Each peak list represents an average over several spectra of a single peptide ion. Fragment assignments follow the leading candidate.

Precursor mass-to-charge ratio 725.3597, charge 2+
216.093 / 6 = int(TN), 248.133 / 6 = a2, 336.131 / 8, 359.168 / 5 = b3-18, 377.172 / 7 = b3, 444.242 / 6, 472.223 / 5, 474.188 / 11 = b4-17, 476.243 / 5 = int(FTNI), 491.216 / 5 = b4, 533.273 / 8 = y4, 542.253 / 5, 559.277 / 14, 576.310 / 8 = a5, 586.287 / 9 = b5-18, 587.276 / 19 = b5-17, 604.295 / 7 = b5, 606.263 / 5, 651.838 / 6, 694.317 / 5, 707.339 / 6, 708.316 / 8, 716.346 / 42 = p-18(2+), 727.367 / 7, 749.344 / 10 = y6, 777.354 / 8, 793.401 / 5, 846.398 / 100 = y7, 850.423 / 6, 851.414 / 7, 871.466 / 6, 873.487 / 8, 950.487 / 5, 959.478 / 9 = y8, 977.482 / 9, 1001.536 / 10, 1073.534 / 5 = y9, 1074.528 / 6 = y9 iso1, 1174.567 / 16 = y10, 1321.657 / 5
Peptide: QFTNIPSEATWR, 99%
Modifications: none; Chemical formula: C65H96N18O20; Monoisotopic mass: 1448.7048 Da

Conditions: The specimen is from Zea mays. Fragment ions were generated by CID.